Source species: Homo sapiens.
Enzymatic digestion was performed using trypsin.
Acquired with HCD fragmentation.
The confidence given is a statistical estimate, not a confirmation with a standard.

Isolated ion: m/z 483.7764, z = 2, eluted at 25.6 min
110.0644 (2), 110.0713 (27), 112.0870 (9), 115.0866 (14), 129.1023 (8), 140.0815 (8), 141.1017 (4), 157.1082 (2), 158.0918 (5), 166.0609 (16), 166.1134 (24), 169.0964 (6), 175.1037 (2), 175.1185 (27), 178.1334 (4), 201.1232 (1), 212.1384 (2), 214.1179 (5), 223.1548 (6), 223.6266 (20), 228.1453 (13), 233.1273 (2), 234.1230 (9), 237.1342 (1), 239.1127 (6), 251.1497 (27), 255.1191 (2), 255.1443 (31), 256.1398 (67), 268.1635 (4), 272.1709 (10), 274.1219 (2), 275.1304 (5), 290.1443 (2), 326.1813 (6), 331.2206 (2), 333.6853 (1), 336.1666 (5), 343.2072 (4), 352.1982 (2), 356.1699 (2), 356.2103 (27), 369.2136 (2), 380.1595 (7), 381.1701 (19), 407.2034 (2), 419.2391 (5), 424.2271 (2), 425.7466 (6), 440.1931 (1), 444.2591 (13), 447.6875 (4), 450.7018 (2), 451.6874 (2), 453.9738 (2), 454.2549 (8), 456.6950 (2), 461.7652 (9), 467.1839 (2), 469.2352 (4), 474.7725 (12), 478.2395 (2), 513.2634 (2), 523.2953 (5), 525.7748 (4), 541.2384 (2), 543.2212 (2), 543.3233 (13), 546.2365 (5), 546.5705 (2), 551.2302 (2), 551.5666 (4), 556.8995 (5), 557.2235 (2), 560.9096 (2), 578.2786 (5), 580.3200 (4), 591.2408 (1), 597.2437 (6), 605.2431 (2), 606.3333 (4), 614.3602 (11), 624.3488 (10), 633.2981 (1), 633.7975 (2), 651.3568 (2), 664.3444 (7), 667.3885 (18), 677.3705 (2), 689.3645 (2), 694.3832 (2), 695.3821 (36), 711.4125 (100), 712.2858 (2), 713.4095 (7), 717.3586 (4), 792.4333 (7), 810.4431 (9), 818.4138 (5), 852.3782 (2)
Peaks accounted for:
imm(R-NH3)	112.0870
int. PA-CO	141.1017
y1-H2O	157.1082
y1-NH3	158.0918
int. PA	169.0964
y1	175.1185
int. VT	201.1232
y4-NH3++	214.1179
a2	228.1453
b2-NH3	239.1127
y2-NH3	255.1443
b2	256.1398
int. PAV	268.1635
y2	272.1709
y3-NH3	326.1813
b3-NH3	336.1666
y3	343.2072
y7++	356.2103
int. PAVT	369.2136
b4-NH3	407.2034
b4	424.2271
y8-NH3++	425.7466
y4	444.2591
prec-H2O++	474.7725
b5	523.2953
y5	543.3233
b6-H2O	606.3333
y6	614.3602
b6	624.3488
a7	667.3885
b7-H2O	677.3705
y7-NH3	694.3832
b7	695.3821
y7	711.4125
b8	792.4333
Plausible peptides:
- (ac)-GRPAVTAPR: 0.99
Modified residues: acetylation on the N-terminus | Formula: C41H71N15O12 | Protein: DNA-binding protein REPIN1 (REPIN1, Q9BWE0) | Position in protein: 218-226 | Residues the ladder does not order: G1-R2